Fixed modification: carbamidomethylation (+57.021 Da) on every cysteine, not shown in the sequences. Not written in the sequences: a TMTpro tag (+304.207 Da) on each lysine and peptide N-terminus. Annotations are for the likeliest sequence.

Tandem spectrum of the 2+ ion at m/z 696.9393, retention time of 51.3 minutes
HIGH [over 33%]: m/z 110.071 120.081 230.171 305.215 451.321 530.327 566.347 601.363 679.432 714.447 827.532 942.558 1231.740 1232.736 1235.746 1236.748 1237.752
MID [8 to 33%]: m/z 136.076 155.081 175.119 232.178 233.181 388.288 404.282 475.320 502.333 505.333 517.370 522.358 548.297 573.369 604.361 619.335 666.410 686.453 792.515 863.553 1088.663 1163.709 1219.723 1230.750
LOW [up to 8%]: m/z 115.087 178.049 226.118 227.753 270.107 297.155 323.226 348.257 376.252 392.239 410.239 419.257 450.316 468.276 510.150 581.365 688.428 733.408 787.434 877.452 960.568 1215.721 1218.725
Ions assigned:
ion	m/z
y1+	451.321
y2+	566.347
y3+	679.432
y4+	792.515
y5+	863.553
b2+	530.327
b3+	601.363
b4+	714.447
b5+	827.532
b6+	942.558
a2+	502.333
a3+	573.369
a4+	686.453
precursor-NH3++	688.428
intact tag	305.215
Candidate: PQALLDK
Chance of being right: 0.98
Alternatives: none close
Modified residues: only the fixed ones; Calculated mass: 1391.8633 Da; Mass error: +0.5 ppm; Intensity explained: 43%; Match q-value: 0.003

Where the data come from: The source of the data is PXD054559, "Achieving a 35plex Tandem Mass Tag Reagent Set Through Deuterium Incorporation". The sample originates from Homo sapiens. The sample: material: cells. Protein cleavage by trypsin. Ion dissociation was performed by HCD.